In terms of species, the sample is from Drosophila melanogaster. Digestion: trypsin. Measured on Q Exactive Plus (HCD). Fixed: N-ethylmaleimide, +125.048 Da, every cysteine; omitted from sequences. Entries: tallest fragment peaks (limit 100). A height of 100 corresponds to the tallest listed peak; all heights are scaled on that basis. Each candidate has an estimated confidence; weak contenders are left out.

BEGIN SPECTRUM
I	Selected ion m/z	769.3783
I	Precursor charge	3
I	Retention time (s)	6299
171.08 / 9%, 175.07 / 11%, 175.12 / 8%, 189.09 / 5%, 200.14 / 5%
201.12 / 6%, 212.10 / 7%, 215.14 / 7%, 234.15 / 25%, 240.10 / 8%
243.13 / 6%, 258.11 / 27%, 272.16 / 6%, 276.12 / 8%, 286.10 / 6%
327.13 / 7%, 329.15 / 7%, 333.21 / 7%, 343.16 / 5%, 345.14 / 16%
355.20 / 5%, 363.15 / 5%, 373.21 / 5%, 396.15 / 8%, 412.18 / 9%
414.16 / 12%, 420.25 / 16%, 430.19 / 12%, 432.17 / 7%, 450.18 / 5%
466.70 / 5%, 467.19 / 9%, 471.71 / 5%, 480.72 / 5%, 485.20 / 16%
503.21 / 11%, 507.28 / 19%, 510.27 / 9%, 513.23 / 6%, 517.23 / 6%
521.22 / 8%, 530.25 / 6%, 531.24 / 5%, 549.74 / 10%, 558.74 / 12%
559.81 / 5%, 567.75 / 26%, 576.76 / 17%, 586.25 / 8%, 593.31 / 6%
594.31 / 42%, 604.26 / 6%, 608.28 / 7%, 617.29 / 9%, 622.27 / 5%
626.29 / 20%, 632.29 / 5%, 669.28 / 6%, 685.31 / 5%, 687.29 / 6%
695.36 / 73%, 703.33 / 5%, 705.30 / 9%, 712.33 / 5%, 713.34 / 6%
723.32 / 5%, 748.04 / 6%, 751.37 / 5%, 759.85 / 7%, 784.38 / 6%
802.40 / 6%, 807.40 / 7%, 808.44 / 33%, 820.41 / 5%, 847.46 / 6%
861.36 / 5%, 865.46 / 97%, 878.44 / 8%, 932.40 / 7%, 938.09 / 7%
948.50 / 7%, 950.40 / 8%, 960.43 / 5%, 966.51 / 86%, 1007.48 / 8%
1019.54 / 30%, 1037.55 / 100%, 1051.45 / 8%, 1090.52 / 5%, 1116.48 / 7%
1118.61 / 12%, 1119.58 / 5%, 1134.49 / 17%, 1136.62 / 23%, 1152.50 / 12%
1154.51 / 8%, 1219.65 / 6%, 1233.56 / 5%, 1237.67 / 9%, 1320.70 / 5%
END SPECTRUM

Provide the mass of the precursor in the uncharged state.
In daltons, 2305.113, from (m/z − 1.00728) × 3.

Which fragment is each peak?
y2	234.15
y3	333.21
y4	420.25
y5	507.28
y6	594.31
y7	695.36
y8	808.44
y9	865.46
y10	966.51
y11	1037.55
y12	1136.62
y13	1237.67
b2	175.07
b3	276.12
b4	363.15
b5	450.18
b6	521.22
b7	622.27
b8	723.32
y9-H2O	847.46
y10-H2O	948.50
y11-H2O	1019.54
y11-H2O²⁺	510.27
y12-H2O	1118.61
y12-H2O²⁺	559.81
y13-H2O	1219.65
y14-H2O	1320.70
b3-H2O	258.11
b4-H2O	345.14
b5-H2O	432.17
b6-H2O	503.21
b7-H2O	604.26
b8-H2O	705.30
b11-H2O	950.40
b12-H2O	1051.45
b13-H2O	1152.50
int ST-H2O	171.08
int ST	189.09
int TV	201.12
int LT	215.14
int TVA	272.16
int ATTV	373.21

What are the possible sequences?
SSTSSATTSSATTVATGLTSSSVSK
Confidence: 99%

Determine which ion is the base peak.
The peak at m/z 1037.55 is y11: the last 11 residues (ATGLTSSSVSK), charge 1+.

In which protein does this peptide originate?
CIN85 and CD2AP related, isoform J (cindr, A0A0B4KI34), residues 517 to 541.

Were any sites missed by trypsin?
No site was missed.